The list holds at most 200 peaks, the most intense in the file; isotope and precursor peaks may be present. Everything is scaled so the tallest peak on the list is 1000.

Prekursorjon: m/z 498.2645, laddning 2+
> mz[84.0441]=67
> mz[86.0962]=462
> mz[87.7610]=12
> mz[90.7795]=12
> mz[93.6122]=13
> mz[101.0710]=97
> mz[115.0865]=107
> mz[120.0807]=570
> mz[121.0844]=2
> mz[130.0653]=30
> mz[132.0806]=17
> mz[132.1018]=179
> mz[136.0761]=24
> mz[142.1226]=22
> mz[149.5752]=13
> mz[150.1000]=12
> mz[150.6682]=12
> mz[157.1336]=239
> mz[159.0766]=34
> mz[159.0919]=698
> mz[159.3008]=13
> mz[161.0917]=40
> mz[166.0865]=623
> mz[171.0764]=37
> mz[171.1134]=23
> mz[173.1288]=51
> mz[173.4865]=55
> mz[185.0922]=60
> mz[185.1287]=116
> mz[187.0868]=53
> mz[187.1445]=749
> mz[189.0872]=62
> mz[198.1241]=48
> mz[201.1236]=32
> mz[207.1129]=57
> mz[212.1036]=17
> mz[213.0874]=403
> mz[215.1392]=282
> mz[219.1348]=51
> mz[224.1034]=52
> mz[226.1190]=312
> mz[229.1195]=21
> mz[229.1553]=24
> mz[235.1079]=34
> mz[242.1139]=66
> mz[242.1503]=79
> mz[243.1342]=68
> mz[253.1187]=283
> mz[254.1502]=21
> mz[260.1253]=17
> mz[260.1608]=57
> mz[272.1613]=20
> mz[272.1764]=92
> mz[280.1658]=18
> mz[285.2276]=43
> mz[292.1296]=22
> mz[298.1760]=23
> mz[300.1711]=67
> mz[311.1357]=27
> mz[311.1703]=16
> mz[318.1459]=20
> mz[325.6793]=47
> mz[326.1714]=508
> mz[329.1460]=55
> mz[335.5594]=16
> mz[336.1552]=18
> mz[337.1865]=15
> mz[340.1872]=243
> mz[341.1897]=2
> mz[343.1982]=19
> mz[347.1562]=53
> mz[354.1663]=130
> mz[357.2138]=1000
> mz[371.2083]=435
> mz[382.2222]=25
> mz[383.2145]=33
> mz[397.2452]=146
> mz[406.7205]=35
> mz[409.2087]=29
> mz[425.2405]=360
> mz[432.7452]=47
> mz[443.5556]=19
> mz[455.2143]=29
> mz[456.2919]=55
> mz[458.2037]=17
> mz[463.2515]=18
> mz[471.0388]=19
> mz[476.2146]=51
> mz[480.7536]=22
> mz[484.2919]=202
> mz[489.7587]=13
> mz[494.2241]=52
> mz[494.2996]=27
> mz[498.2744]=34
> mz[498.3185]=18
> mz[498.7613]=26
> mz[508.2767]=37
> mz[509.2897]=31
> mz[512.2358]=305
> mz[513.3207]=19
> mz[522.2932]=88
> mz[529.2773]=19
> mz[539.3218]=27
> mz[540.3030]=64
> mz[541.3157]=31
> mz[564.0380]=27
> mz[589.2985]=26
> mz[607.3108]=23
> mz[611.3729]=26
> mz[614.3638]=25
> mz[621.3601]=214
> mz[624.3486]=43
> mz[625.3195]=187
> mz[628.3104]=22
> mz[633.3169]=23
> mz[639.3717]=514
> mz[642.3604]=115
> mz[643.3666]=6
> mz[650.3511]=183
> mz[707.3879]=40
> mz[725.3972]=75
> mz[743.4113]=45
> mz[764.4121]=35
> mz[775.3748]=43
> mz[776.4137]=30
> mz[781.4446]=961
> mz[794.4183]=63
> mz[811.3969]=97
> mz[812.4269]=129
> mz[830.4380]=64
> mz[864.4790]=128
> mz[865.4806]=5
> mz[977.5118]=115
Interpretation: ALWIGTTSF [99%]
Modifications: none
Calculated monoisotopic mass: 994.5124 Da
Intensity explained: 36%
Backbone bonds with an ion: 7 of 8
Protein match: Mitochondrial import receptor subunit TOM22 homolog (TOMM22, Q9NS69)
Residues: 84-92
Taxon: Homo sapiens
Neutral mass: 994.514 Da
Stretches of unproven order: A1-L2
Assigned peaks:
166.0865 y1+
253.1187 y2+
354.1663 y3+
455.2143 y4+
512.2358 y5+
625.3195 y6+
811.3969 y7+
185.1287 b2+
371.2083 b3+
484.2919 b4+
541.3157 b5+
642.3604 b6+
743.4113 b7+
830.4380 b8+
235.1079 y2-H2O+
336.1552 y3-H2O+
494.2241 y5-H2O+
607.3108 y6-H2O+
624.3486 b6-H2O+
725.3972 b7-H2O+
812.4269 b8-H2O+
157.1336 a2+
513.3207 a5+
614.3638 a6+
242.1139 internal-GTT-H2O
254.1502 internal-IGT-H2O
260.1253 internal-GTT
272.1613 internal-IGT
347.1562 internal-GTTS
86.0962 imm L/I
120.0807 imm F
159.0919 imm W
121.0844 imm F isotope
643.3666 b6+ isotope

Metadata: Organism(s): Homo sapiens. Experimental condition: run type: fraction series; strain: SK-N-MC expressing HLA-A*02:01; material: cells; health: Ewing sarcoma; treatment: untreated; extract: HLA class I peptides (bb7.2 immunoprecipitation); fraction: 3. Note that the peptides were measured with no protease digestion. Spectrometer: Orbitrap Fusion.